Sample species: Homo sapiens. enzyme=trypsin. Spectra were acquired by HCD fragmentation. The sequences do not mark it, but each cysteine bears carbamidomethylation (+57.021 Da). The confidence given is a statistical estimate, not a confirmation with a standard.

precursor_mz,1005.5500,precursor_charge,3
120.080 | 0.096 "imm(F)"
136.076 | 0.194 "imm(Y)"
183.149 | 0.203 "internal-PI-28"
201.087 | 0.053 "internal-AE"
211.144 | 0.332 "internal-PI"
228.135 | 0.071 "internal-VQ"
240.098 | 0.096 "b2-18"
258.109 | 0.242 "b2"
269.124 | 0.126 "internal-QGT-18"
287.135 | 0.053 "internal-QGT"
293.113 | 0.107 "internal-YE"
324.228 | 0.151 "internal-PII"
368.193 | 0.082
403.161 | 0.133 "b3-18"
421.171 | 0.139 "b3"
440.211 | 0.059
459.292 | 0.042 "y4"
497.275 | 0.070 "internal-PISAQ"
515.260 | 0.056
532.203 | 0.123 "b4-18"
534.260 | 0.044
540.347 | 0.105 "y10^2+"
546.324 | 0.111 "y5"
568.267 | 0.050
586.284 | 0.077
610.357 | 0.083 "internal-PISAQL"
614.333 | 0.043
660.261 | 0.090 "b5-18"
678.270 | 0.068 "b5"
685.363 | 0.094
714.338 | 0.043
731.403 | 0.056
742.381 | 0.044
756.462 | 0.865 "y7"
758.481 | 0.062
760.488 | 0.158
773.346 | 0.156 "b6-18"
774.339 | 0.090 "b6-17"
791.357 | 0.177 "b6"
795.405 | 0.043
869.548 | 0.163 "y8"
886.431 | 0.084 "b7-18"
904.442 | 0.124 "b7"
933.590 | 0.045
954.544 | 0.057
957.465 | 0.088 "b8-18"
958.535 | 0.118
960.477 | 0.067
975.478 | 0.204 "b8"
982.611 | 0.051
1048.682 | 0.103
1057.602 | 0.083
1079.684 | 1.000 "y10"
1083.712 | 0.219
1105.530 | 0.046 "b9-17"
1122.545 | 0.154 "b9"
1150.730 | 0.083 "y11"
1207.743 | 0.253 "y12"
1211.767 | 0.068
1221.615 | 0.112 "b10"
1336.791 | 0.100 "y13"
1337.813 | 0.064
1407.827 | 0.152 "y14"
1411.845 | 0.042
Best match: EQYEQILAFVQGTVAEGAPIIPISAQLK at M+1
Confidence: very likely
Modifications: none
Formula: C138H221N33O42
Monoisotopic mass: 3012.6172 Da
Cleavages seen: 17 of 27
Observed mass: 3013.628 Da (M+1 peak)
Order not fixed by the main ion series: E1-Q2, E4-Q5, Q11-V14, P19-I20, P22-I23, A25-K28